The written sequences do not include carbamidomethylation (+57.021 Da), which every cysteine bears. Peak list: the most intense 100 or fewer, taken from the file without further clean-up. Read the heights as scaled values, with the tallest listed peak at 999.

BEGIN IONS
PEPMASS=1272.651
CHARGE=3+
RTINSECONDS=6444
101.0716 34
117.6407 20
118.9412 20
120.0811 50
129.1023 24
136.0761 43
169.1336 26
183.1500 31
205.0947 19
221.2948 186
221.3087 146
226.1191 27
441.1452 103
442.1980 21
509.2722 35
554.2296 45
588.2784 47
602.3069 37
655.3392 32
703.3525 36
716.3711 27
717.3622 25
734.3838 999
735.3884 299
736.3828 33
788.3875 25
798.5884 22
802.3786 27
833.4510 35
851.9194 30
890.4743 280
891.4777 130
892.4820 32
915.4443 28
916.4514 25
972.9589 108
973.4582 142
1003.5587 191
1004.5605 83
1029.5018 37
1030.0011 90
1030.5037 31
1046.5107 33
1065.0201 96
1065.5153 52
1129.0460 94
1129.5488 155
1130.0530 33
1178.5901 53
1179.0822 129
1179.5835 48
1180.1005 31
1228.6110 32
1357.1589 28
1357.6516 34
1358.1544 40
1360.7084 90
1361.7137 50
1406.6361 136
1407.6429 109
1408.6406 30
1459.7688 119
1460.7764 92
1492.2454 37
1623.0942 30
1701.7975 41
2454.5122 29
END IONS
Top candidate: HDLHVTSQQGSSEPVVQDLAQVVEEVIGVPQSFQK selected as M+1
Certainty: high
Alternative assignments: none in contention
Modified residues: none
Formula: C166H264N46O57
Share of listed intensity explained: 80%
Precursor neutral mass: 3814.931 Da (M+1 peak)
Fragment matches: 734.3838 y6, 735.3884 y6 iso1, 890.4743 y8, 1003.5587 y9, 1129.5488 b21^2+ iso1, 973.4582 b18^2+ iso1, 1406.6361 b13, 891.4777 y8 iso1, 1179.0822 b22^2+ iso1, 1459.7688 y13, 1407.6429 b13 iso1, 972.9589 b18^2+, 1065.0201 b20^2+, 1129.0460 b21^2+, 1460.7764 y13 iso1, 1030.0011 b19^2+ iso1, 1360.7084 y12, 1004.5605 y9 iso1, 1178.5901 b22^2+, 1065.5153 b20^2+ iso1, 120.0811 imm(F), 1361.7137 y12 iso1, 1179.5835 b22^2+ iso2, 588.2784 PQSFQ internal, 1358.1544 b25^2+ iso2, 1029.5018 b19^2+, 602.3069 b5, 703.3525 b6, 509.2722 y4, 833.4510 y7, 101.0716 imm(Q), 1357.6516 b25^2+ iso1, 1130.0530 b21^2+ iso2, 1046.5107 b9, 892.4820 y8 iso2, 1030.5037 b19^2+ iso2, 1408.6406 b13 iso2, 915.4443 b17^2+, 1357.1589 b25^2+, 716.3711 y6-18, 226.1191 PQ internal, 717.3622 y6-17, 129.1023 y1-18

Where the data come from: Sample organism: Homo sapiens. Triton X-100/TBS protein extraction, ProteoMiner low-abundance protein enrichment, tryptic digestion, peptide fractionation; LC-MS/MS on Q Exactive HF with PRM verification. The sample: material: kidney tissue; method: LC-MS/MS, Q Exactive HF. Digested with trypsin. Spectra were acquired by HCD fragmentation.